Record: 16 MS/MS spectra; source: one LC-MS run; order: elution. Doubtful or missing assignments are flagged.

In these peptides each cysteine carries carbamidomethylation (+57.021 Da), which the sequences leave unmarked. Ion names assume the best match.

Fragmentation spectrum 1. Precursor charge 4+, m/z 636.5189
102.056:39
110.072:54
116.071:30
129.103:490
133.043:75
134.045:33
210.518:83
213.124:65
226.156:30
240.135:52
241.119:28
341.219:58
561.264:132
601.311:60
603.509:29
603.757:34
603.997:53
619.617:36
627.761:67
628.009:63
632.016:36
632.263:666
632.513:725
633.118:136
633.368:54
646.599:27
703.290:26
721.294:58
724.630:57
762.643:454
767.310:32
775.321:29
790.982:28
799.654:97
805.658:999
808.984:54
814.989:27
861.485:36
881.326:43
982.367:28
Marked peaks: [(102.06, "immonium E"), (133.04, "immonium C(cam)"), (134.05, "y1"), (240.14, "b2-H2O"), (241.12, "b2-NH3"), (561.26, "y5"), (632.02, "parent-H2O^4"), (632.26, "parent-NH3^4"), (632.51, "parent-NH3^4 M+1"), (703.29, "y6-H2O"), (721.29, "y6"), (724.63, "y17^3"), (762.64, "y18^3"), (805.66, "y19^3"), (881.33, "y7"), (982.37, "y8")]
Putative peptide: KENTCTRCRPEETCCPRSSD
P(correct): 0.90

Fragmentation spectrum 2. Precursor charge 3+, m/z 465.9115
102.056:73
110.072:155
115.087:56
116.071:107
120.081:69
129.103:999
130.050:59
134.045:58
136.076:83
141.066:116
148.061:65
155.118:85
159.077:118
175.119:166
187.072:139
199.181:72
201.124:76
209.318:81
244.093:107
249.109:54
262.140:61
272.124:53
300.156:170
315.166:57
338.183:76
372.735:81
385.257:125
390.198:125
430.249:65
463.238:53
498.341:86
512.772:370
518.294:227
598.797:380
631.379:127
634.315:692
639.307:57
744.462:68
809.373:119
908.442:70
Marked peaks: [(136.08, "immonium Y"), (175.12, "y1"), (244.09, "int. AGD"), (272.12, "int. GDV"), (338.18, "y2"), (463.24, "y7^2"), (512.77, "y8^2"), (598.80, "y10^2"), (634.32, "y11^2"), (809.37, "y6-NH3"), (908.44, "y7-NH3")]
Putative peptide: KAGDVVCTRAYR
P(correct): 0.99

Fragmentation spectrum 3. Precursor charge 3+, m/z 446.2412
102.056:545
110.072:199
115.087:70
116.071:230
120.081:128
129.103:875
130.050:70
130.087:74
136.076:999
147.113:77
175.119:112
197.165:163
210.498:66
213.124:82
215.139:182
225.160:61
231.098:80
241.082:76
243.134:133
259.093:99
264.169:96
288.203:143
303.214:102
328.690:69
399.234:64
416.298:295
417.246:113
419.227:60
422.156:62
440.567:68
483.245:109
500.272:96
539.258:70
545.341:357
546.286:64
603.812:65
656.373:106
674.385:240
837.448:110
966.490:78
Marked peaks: [(102.06, "immonium E"), (129.10, "y1-H2O"), (130.09, "y1-NH3"), (136.08, "immonium Y"), (147.11, "y1"), (215.14, "int. IE-CO"), (225.16, "b2-NH3"), (231.10, "int. EE-CO"), (241.08, "int. EE-H2O"), (243.13, "int. IE"), (259.09, "int. EE"), (264.17, "y4-H2O^2"), (303.21, "y2"), (328.69, "y5-H2O^2"), (399.23, "int. EIR"), (416.30, "y3"), (419.23, "y6^2"), (422.16, "int. EEY"), (440.57, "parent-NH3^3"), (483.25, "b4-NH3"), (500.27, "b4"), (545.34, "y4"), (656.37, "y5-H2O"), (674.39, "y5"), (837.45, "y6"), (966.49, "y7")]
Putative peptide: KIEEYEEIRK
P(correct): 0.99

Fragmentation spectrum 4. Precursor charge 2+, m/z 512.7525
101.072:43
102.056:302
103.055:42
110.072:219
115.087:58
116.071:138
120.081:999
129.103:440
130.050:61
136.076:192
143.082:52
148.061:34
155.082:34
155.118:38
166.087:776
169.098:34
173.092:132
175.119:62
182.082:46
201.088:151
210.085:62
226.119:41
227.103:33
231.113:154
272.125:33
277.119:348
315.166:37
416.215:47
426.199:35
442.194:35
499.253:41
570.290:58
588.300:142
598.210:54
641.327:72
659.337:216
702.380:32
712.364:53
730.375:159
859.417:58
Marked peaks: [(102.06, "immonium E"), (115.09, "int. AA-CO"), (120.08, "immonium F"), (143.08, "int. AA"), (155.08, "int. AT-H2O"), (166.09, "y1"), (173.09, "int. AT"), (201.09, "int. EA"), (272.13, "int. AAE"), (277.12, "y2-H2O"), (315.17, "int. ATAA"), (416.22, "b4"), (499.25, "b5-H2O"), (570.29, "b6-H2O"), (588.30, "b6"), (641.33, "b7-H2O"), (659.34, "b7"), (702.38, "a8"), (712.36, "b8-H2O"), (730.38, "b8"), (859.42, "b9")]
Putative peptide: KSEATAAAEF
P(correct): 0.99

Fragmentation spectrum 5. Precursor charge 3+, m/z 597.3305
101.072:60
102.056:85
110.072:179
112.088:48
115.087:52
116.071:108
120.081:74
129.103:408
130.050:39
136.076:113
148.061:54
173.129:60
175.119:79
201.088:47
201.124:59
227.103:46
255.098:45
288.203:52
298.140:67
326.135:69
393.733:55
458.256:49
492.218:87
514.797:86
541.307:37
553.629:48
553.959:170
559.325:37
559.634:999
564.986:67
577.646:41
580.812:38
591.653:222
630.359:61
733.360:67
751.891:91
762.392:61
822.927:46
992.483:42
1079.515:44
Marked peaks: [(102.06, "immonium E"), (112.09, "immonium R-NH3"), (136.08, "immonium Y"), (288.20, "y2"), (393.73, "y7^2"), (458.26, "y8^2"), (514.80, "y9^2"), (541.31, "y5-H2O"), (559.33, "y5"), (580.81, "b9^2"), (591.65, "parent-NH3^3"), (630.36, "y6"), (751.89, "b13^2"), (762.39, "b6"), (822.93, "y14-NH3^2")]
Putative peptide: KYRNAELERAAAERL
P(correct): 0.90

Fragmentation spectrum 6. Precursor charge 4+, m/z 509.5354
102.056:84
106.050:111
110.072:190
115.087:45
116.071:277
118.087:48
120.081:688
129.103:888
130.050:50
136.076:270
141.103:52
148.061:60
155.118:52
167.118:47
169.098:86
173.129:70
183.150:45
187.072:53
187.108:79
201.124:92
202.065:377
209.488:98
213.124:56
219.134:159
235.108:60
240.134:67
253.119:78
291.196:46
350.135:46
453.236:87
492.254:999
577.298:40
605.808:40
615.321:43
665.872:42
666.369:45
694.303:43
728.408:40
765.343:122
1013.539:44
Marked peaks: [(102.06, "immonium E"), (118.09, "y1"), (136.08, "immonium Y"), (201.12, "y2-H2O"), (219.13, "y2"), (240.13, "b2-H2O"), (577.30, "b5"), (665.87, "y13^2"), (666.37, "y13^2 M+1")]
Putative peptide: KEGYVKADVISREGGKVTV
P(correct): 0.60
Also possible: another sequence or form, 0.40

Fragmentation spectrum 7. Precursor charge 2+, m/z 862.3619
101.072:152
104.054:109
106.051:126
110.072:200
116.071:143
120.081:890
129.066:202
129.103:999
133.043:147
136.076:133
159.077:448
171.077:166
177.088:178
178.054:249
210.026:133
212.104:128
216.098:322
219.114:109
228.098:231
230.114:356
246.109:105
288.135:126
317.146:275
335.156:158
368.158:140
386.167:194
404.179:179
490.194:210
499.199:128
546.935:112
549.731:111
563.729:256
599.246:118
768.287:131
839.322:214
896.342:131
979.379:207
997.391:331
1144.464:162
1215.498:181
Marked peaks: [(101.07, "int. AG-CO"), (104.05, "immonium M"), (106.05, "y1"), (120.08, "immonium F"), (129.07, "int. AG"), (133.04, "immonium C(cam)"), (159.08, "y2-H2O"), (177.09, "y2"), (212.10, "int. AGT-H2O"), (216.10, "y3-H2O"), (219.11, "int. FA"), (228.10, "int. ASS-H2O"), (230.11, "int. AGT"), (246.11, "int. ASS"), (317.15, "y4-H2O"), (335.16, "y4"), (404.18, "y5-H2O"), (490.19, "b9-H2O^2"), (499.20, "b9^2"), (563.73, "b10-H2O^2"), (599.25, "b11-H2O^2"), (768.29, "b6"), (839.32, "b7"), (896.34, "b8"), (979.38, "b9-H2O"), (997.39, "b9"), (1144.46, "b10"), (1215.50, "b11")]
Putative peptide: KCTSCMAGTFASSTGAS
P(correct): 0.99

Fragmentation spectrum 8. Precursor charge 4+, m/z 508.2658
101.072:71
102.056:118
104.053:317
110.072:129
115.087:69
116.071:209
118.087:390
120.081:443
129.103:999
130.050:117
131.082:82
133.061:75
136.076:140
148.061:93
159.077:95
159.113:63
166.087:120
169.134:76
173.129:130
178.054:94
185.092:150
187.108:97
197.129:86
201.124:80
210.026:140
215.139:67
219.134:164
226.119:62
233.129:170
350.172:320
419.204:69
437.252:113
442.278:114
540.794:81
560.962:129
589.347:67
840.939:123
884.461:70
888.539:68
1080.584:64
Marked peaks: [(104.05, "immonium M"), (118.09, "y1"), (185.09, "b4-NH3^2"), (201.12, "y2-H2O"), (219.13, "y2"), (226.12, "b2-H2O"), (350.17, "y3"), (540.79, "b10^2"), (560.96, "b17^3"), (840.94, "b17^2"), (884.46, "b8"), (1080.58, "b10")]
Putative peptide: KDAANRDLPVKAASAGDMTV
P(correct): 0.90

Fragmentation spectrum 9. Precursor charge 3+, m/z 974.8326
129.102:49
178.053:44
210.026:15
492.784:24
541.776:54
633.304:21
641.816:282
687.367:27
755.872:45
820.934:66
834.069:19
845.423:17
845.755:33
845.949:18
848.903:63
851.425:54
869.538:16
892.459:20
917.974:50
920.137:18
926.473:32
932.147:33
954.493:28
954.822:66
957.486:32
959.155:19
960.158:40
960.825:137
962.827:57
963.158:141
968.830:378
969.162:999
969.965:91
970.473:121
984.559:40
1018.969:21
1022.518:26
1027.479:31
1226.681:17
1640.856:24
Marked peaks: [(492.78, "b8^2"), (541.78, "y8^2"), (633.30, "y10-NH3^2"), (641.82, "y10^2"), (755.87, "y12^2"), (820.93, "b14^2"), (848.90, "y14^2"), (851.43, "y21^3"), (869.54, "b7"), (954.49, "y7"), (968.83, "parent-H2O^3"), (969.16, "parent-NH3^3"), (969.97, "y16^2"), (970.47, "y16^2 M+1"), (984.56, "b8"), (1018.97, "y17-NH3^2"), (1027.48, "y17^2"), (1226.68, "b10"), (1640.86, "b14")]
Putative peptide: KLESRVRDLEGELDAEQRRHQETQ
P(correct): 0.90

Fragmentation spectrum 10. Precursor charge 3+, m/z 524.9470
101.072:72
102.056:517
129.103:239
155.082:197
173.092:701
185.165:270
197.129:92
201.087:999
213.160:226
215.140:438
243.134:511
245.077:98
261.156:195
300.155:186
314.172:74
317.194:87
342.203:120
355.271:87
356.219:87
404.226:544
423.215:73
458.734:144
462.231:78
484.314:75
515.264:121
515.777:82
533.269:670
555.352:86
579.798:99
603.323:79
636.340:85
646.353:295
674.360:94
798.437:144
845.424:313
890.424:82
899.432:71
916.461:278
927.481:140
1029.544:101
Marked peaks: [(101.07, "immonium Q"), (102.06, "immonium E"), (314.17, "int. LEA"), (317.19, "y3"), (355.27, "b3"), (356.22, "int. LLE"), (404.23, "y4"), (484.31, "b4"), (533.27, "y5"), (555.35, "b5"), (646.35, "y6"), (798.44, "b7"), (890.42, "y8"), (927.48, "b8")]
Putative peptide: KLLEAQDELESARA
P(correct): 0.99

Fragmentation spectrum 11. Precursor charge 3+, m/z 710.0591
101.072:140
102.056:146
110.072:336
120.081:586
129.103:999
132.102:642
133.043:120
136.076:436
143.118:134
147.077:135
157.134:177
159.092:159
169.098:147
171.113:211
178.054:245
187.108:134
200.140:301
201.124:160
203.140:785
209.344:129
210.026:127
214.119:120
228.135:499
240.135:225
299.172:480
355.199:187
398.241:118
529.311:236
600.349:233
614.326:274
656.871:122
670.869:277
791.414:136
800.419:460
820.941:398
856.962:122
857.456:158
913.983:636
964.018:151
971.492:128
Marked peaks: [(132.10, "y1"), (133.04, "immonium C(cam)"), (203.14, "y2"), (214.12, "int. GGV"), (228.14, "int. GLG"), (355.20, "b3-NH3"), (791.41, "b15-H2O^2"), (800.42, "b15^2"), (856.96, "b16^2"), (857.46, "b16^2 M+1"), (913.98, "b18^2")]
Putative peptide: KDKNARILDVCAGTGLGGVAL
P(correct): 0.90

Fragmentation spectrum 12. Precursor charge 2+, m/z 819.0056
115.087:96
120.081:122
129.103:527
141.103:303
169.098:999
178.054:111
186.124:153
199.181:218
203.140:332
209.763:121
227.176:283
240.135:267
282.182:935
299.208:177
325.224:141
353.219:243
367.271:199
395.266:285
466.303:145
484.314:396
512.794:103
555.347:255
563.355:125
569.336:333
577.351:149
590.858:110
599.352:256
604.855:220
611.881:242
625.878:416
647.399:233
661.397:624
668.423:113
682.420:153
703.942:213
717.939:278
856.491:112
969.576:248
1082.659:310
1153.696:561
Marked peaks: [(141.10, "int. AP-CO"), (169.10, "int. AP"), (199.18, "int. II-CO"), (203.14, "y2"), (227.18, "int. II"), (240.14, "int. APA"), (282.18, "b3-NH3"), (299.21, "b3"), (353.22, "int. IAPA"), (395.27, "int. IIAP"), (484.31, "y5"), (555.35, "y6"), (577.35, "b11^2"), (599.35, "b6"), (625.88, "b12^2"), (661.40, "b13^2"), (717.94, "b14^2"), (856.49, "b8"), (969.58, "b9"), (1082.66, "b10"), (1153.70, "b11")]
Putative peptide: KAVSNVKEIIAPALLA
P(correct): 0.99

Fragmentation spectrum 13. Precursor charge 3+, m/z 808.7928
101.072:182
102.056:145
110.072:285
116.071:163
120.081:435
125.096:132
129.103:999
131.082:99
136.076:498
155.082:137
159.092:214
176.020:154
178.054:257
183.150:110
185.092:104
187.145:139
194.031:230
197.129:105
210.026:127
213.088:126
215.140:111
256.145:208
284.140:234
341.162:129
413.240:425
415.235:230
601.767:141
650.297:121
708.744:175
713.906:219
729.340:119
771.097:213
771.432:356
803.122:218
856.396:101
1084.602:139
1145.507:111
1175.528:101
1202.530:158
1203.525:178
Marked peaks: [(102.06, "immonium E"), (413.24, "y4-H2O"), (708.74, "y19^3"), (713.91, "y13^2"), (771.43, "y14^2"), (803.12, "parent-NH3^3")]
Putative peptide: KGDTLVRIDLSRLPEGSRVAEI
P(correct): 0.60
Also possible: another sequence or form, 0.40

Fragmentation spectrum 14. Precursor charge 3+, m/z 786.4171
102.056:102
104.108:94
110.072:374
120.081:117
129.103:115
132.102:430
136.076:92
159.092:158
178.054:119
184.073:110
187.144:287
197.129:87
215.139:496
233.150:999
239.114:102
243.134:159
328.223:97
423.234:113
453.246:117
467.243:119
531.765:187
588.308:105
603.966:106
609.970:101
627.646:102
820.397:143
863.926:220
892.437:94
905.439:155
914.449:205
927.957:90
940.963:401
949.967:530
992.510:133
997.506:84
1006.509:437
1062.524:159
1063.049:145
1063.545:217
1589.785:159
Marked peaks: [(102.06, "immonium E"), (110.07, "immonium H"), (132.10, "y1"), (136.08, "immonium Y"), (215.14, "y2-H2O"), (233.15, "y2"), (239.11, "int. HT"), (243.13, "int. EL"), (328.22, "y3-H2O"), (423.23, "int. HTAI"), (467.24, "b7^2"), (531.77, "b8^2"), (588.31, "b9^2"), (820.40, "b6"), (863.93, "b14^2"), (905.44, "b15-H2O^2"), (914.45, "b15^2"), (940.96, "b16-H2O^2"), (949.97, "b16^2"), (997.51, "b17-H2O^2"), (1006.51, "b17^2"), (1062.52, "b8"), (1063.05, "b18^2"), (1063.55, "b18^2 M+1"), (1589.79, "b13")]
Putative peptide: KRYNEELELEDAVHTAILTL
P(correct): 0.99

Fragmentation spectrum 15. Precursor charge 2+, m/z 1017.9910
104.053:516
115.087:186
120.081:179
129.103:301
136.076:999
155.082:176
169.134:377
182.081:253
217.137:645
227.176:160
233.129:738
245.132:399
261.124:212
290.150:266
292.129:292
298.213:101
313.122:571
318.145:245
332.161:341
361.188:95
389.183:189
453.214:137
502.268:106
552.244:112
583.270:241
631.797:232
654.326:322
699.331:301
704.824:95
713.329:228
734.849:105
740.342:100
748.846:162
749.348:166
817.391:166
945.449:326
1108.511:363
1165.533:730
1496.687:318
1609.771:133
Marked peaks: [(104.05, "immonium M"), (120.08, "immonium F"), (136.08, "immonium Y"), (155.08, "int. GP"), (182.08, "y1"), (217.14, "int. LM-CO"), (227.18, "int. IL"), (233.13, "int. PY-CO"), (245.13, "int. LM"), (261.12, "int. PY"), (292.13, "int. YQ"), (298.21, "int. AIL"), (313.12, "y2"), (318.15, "int. YGP"), (332.16, "int. PYA"), (389.18, "int. GPYA"), (583.27, "b10^2"), (631.80, "b11^2"), (654.33, "b6"), (713.33, "b12^2"), (748.85, "b13^2"), (749.35, "b13^2 M+1"), (817.39, "b7"), (945.45, "b8"), (1108.51, "b9"), (1165.53, "b10"), (1496.69, "b13"), (1609.77, "b14")]
Putative peptide: KGTFGYYQYGPYAILMY
P(correct): 0.99

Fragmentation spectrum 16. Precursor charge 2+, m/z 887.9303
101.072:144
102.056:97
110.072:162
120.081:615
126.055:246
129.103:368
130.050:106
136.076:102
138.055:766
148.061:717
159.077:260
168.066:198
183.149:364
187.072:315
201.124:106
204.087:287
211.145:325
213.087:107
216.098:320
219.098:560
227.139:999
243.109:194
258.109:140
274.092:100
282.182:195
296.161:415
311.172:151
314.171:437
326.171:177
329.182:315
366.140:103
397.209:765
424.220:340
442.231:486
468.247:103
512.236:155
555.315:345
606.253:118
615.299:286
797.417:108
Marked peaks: [(101.07, "immonium Q"), (102.06, "immonium E"), (120.08, "immonium F"), (130.05, "y1-H2O"), (148.06, "y1"), (159.08, "int. AD-CO"), (183.15, "int. PL-CO"), (187.07, "int. AD"), (201.12, "int. LS"), (211.15, "int. PL"), (213.09, "int. DP"), (216.10, "int. SQ"), (219.10, "y2"), (227.14, "b2"), (243.11, "int. NQ"), (258.11, "int. ADA"), (282.18, "int. PLA"), (296.16, "b3-H2O"), (311.17, "int. LSQ-H2O"), (314.17, "b3"), (326.17, "int. DPL"), (329.18, "int. LSQ"), (397.21, "int. DPLA"), (424.22, "b4-H2O"), (442.23, "b4"), (468.25, "int. PLADA"), (555.32, "b5"), (615.30, "y6"), (797.42, "b7")]
Putative peptide: [+42.0106]-ALSQINQTFDPLADAE
P(correct): 0.99

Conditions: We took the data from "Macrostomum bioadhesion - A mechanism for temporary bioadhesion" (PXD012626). This sample is of Macrostomum lignano origin. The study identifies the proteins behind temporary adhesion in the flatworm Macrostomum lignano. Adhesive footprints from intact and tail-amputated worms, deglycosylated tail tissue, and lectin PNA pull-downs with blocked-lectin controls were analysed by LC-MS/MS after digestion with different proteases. Footprint, tail tissue or PNA pull-down proteins reduced (DTT), alkylated (iodoacetamide), digested with trypsin, chymotrypsin, V8, LysC or LysN, ZipTip C18 cleanup; nano-HPLC C18 column coupled to Q Exactive. Sample details: strain: DV1; material: tail tissue; extract: deglycosylated. Peptides were produced with Lys-N as the protease. Mass spectrometer Q Exactive, fragmentation HCD.